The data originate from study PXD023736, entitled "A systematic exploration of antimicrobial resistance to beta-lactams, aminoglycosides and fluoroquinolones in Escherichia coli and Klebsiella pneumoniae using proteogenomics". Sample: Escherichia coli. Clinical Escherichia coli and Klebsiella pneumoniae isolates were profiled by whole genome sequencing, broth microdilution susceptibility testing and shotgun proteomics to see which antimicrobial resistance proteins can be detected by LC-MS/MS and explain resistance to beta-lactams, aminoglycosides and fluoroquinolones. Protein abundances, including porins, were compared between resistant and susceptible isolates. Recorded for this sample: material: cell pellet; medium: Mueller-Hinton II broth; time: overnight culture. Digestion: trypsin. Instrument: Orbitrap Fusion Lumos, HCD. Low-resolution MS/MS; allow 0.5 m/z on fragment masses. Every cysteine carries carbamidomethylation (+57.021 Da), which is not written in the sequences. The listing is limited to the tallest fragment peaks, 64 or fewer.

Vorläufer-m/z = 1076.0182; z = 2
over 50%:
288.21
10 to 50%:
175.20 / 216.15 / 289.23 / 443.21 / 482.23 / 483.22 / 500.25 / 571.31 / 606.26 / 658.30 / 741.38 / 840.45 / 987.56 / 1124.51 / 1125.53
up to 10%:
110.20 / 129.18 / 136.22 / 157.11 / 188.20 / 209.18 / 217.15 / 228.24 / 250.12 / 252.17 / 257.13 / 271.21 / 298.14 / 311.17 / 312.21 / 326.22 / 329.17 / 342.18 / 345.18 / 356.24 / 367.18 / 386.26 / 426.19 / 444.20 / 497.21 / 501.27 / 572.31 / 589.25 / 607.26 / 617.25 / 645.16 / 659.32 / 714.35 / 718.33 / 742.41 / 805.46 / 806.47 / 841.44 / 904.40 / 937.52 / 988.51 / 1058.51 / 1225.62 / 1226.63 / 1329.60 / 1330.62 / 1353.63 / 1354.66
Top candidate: TNLNYQQTHFVM[Oxidation]SAPDIR (99%)
Mods: oxidation on M12 | Chemical formula: C93H143N27O30S | Monoisotopic mass: 2150.0215 Da | Precursor error: +0.2 ppm | Intensity explained: 54% | Bond coverage: 11 of 17 | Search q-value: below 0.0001 | Protein match: Probable GTP-binding protein EngB (engB, Q8X8H0) | Measured neutral mass: 2150.022 Da | Residues whose order the peaks leave open: T1-N2, Q6-F10, P15-D16
Marked peaks: 288.21 = y2, 216.15 = b2, 175.20 = y1, 571.31 = y5, 500.25 = y4, 658.30 = y6, 482.23 = y4-H2O, 443.21 = b4, 606.26 = b5, 426.19 = b4-NH3, 329.17 = b3, 572.31 = y5+i, 1329.60 = b11-NH3, 805.46 = y7, 271.21 = y2-NH3, 904.40 = y8, 188.20 = a2, 311.17 = b3-H2O, 589.25 = b5-NH3, 1330.62 = b11-NH3+i, 501.27 = y4+i, 659.32 = y6+i, 110.20 = imm. H, 386.26 = y3-NH3, 607.26 = b5+i, 157.11 = y1-H2O